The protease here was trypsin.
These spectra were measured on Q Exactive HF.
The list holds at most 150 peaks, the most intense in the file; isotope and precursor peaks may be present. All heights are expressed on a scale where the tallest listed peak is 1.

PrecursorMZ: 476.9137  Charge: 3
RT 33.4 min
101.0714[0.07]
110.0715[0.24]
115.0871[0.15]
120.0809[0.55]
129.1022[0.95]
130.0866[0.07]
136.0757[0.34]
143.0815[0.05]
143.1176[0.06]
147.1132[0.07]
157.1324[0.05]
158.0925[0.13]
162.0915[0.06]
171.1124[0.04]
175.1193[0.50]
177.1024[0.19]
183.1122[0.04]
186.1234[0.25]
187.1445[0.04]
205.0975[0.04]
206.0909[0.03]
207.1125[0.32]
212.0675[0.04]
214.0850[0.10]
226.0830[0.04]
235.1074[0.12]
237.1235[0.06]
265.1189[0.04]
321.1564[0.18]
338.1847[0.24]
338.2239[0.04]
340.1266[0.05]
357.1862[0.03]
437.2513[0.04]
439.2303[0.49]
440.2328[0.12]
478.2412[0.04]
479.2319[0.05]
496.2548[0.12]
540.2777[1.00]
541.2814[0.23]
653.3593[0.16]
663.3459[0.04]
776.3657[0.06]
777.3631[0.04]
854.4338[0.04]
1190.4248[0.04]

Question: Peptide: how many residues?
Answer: 12 residues.

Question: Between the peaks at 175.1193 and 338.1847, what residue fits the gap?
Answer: It works out to 163.0654, which fits tyrosine (Y) (residue mass 163.0633).

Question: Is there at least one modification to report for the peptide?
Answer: Negative.

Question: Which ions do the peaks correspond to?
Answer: 175.1193 -> y1 +R, 338.1847 -> y2 +Y, 439.2303 -> y3 +T, 540.2777 -> y4 +T, 653.3593 -> y5 +L, 186.1234 -> b2 +GK, 776.3657 -> b7, 158.0925 -> y1-NH3, 321.1564 -> y2-NH3, 496.2548 -> y8-H2O^2, 207.1125 -> internal-SF-CO, 235.1074 -> internal-SF, 237.1235 -> internal-TY-CO, 265.1189 -> internal-TY, 101.0714 -> imm Q, 120.0809 -> imm F, 136.0757 -> imm Y, 440.2328 -> y3 M+1, 541.2814 -> y4 M+1, 777.3631 -> b7 M+1

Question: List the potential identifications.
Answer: GKSFQNNLTTYR
Chance of being right: 0.99

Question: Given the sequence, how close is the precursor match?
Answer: Computed m/z 476.9125, giving +2.5 ppm error.